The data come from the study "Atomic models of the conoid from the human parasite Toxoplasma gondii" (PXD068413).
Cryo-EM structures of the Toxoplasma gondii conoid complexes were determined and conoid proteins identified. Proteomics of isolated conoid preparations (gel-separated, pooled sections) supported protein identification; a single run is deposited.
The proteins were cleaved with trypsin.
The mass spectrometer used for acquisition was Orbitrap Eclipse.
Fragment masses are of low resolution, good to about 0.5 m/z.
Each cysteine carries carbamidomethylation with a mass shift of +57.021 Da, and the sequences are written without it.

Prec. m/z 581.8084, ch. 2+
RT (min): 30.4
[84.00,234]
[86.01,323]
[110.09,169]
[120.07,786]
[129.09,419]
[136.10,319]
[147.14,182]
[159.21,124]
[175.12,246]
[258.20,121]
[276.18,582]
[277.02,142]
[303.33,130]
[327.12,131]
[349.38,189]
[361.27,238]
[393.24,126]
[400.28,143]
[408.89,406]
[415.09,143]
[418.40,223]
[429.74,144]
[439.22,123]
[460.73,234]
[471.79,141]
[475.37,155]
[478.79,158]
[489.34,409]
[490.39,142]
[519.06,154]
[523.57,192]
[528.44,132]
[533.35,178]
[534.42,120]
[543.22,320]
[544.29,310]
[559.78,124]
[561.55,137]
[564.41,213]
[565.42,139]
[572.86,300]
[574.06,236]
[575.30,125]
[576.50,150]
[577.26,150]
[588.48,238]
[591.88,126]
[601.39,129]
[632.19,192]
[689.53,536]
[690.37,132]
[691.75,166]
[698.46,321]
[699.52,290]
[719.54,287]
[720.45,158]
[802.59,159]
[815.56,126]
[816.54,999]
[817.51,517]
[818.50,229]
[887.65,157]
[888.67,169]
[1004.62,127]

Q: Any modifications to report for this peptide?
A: No reportable modification.

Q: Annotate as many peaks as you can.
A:
- L/I immonium, 86.01
- b(2), 159.21
- y(1), 175.12
- b(4) or y(3), 361.27
- y(4), 418.40
- y(5), 489.34
- y(5) 13C, 490.39
- p-H2O^2, 572.86
- y(6), 588.48
- y(7), 689.53
- y(7) 13C, 690.37
- y(8), 802.59
- y(10), 1004.62

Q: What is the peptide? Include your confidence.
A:
#1 ASSDLTVAGVSR | high, 99%

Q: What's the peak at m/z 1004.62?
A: m/z 1004.62 corresponds to y(10), i.e. the last 10 residues (SDLTVAGVSR), charge 1+.